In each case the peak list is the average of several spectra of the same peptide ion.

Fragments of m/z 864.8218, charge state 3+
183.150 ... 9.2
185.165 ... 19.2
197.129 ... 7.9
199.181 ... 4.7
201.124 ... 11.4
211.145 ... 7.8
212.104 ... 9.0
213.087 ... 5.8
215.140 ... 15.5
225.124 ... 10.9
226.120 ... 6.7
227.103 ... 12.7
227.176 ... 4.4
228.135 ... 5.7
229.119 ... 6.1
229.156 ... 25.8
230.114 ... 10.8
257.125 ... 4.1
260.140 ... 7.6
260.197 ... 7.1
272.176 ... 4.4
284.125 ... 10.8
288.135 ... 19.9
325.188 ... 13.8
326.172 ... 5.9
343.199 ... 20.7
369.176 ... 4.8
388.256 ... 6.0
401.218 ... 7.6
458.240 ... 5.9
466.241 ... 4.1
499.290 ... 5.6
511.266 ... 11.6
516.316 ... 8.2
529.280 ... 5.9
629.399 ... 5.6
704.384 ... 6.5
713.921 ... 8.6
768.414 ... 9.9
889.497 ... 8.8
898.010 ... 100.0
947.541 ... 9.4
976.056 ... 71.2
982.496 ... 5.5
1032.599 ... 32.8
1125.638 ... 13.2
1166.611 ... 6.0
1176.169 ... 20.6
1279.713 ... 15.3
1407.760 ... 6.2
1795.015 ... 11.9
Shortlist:
1. LQTWIGVPGVDQSRIEALIQQLK	99%
Modified residues: none
Formula: C117H194N32O34
Monoisotopic mass: 2591.4435 Da
Species: Escherichia coli
Fragment assignments:
183.150 ... 9.2 unassigned
185.165 ... 19.2 unassigned
197.129 ... 7.9 internal VP
199.181 ... 4.7 internal LI-28
201.124 ... 11.4 unassigned
211.145 ... 7.8 unassigned
212.104 ... 9.0 internal QT-18
213.087 ... 5.8 unassigned
215.140 ... 15.5 unassigned
225.124 ... 10.9 b2-17
226.120 ... 6.7 unassigned
227.103 ... 12.7 unassigned
227.176 ... 4.4 internal LI
228.135 ... 5.7 unassigned
229.119 ... 6.1 unassigned
229.156 ... 25.8 unassigned
230.114 ... 10.8 internal QT
257.125 ... 4.1 internal QQ
260.140 ... 7.6 internal TW-28
260.197 ... 7.1 y2
272.176 ... 4.4 unassigned
284.125 ... 10.8 unassigned
288.135 ... 19.9 internal TW
325.188 ... 13.8 b3-18
326.172 ... 5.9 b3-17
343.199 ... 20.7 b3
369.176 ... 4.8 internal PGVD
388.256 ... 6.0 y3
401.218 ... 7.6 internal TWI
458.240 ... 5.9 internal TWIG
466.241 ... 4.1 unassigned
499.290 ... 5.6 y4-17
511.266 ... 11.6 b4-18
516.316 ... 8.2 y4
529.280 ... 5.9 b4
629.399 ... 5.6 y5
704.384 ... 6.5 unassigned
713.921 ... 8.6 y12^2
768.414 ... 9.9 unassigned
889.497 ... 8.8 y16-17^2
898.010 ... 100.0 y16^2
947.541 ... 9.4 y17^2
976.056 ... 71.2 y18^2
982.496 ... 5.5 unassigned
1032.599 ... 32.8 y19^2
1125.638 ... 13.2 y20^2
1166.611 ... 6.0 unassigned
1176.169 ... 20.6 y21^2
1279.713 ... 15.3 unassigned
1407.760 ... 6.2 unassigned
1795.015 ... 11.9 y16

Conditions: Organism: Escherichia coli. Acquired with HCD fragmentation.